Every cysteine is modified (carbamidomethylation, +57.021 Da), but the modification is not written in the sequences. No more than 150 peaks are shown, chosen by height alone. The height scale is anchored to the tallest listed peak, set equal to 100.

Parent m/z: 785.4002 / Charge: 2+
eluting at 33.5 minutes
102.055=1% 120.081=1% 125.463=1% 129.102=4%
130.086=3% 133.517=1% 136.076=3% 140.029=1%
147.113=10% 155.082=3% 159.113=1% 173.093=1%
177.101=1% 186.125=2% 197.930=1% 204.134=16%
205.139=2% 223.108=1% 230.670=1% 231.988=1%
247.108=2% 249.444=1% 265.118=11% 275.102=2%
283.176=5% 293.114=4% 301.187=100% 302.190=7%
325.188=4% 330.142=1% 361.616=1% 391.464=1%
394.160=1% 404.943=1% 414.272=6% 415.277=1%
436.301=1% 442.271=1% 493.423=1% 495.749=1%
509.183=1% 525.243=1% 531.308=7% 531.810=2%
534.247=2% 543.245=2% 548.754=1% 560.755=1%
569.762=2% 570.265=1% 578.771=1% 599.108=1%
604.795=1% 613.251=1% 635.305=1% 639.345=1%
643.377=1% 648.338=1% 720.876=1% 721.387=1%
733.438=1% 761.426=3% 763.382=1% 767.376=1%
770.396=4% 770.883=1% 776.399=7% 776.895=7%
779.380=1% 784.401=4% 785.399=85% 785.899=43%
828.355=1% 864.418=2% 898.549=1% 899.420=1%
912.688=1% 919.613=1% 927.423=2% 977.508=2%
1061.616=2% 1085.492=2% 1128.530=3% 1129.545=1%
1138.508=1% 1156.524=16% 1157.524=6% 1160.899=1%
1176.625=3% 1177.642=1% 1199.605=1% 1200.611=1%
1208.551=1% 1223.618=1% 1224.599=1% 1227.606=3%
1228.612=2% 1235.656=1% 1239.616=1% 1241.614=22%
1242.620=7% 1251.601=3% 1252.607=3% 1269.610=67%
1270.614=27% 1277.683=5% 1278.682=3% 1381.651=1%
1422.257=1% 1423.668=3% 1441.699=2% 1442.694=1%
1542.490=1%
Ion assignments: y1 at 147.113, y2 at 204.134, y3 at 301.187, y4 at 414.272, y7 at 643.377, y9 at 898.549, y10 at 1061.616, y10^2+ at 531.308, y11 at 1176.625, y12 at 1277.683, y12^2+ at 639.345, y13^2+ at 720.876, b2 at 293.114, b3 at 394.160, b4 at 509.183, b6 at 828.355, b7 at 927.423, b9 at 1085.492, b9^2+ at 543.245, b10 at 1156.524, b10^2+ at 578.771, b11 at 1269.610, b11^2+ at 635.305, b13 at 1423.668, y1-H2O at 129.102, y1-NH3 at 130.086, y2-H2O at 186.125, y3-H2O at 283.176, b2-H2O at 275.102, b9-H2O^2+ at 534.247, b10-H2O at 1138.508, b10-H2O^2+ at 569.762, b11-H2O at 1251.601, a1 at 102.055, a2 at 265.118, a7 at 899.420, a10 at 1128.530, a11 at 1241.614, precursor-H2O^2+ at 776.399, precursor^2+ at 785.399, PG internal at 155.082, TA internal at 173.093, immonium Y at 136.076, y2 13C at 205.139, y3 13C at 302.190, y4 13C at 415.277, y10^2+ 13C at 531.810, b10-H2O^2+ 13C at 570.265, precursor-H2O^2+ 13C at 776.895, precursor^2+ 13C at 785.899, b10 13C at 1157.524, a11 13C at 1242.620, b11-H2O 13C at 1252.607, b11 13C at 1270.614, y12 13C at 1278.682
Candidate peptides:
* [+42.0106]-SYTDYRVGTALPGK, 0.99
PTMs: acetylation on the N-terminus | Monoisotopic mass: 1568.7835 Da | Explained intensity: 88% | Backbone bonds with an ion: 12 of 13 | Protein match: 1,4-alpha-glucan-branching enzyme (GBE1, Q04446) | Observed mass: 1568.786 Da | Order not fixed by the main ion series: G8-T9

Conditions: Material from Homo sapiens was analysed. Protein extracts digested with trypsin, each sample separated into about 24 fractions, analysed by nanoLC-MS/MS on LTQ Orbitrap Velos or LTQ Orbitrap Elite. Digestion protease: trypsin. Ions fragmented via HCD.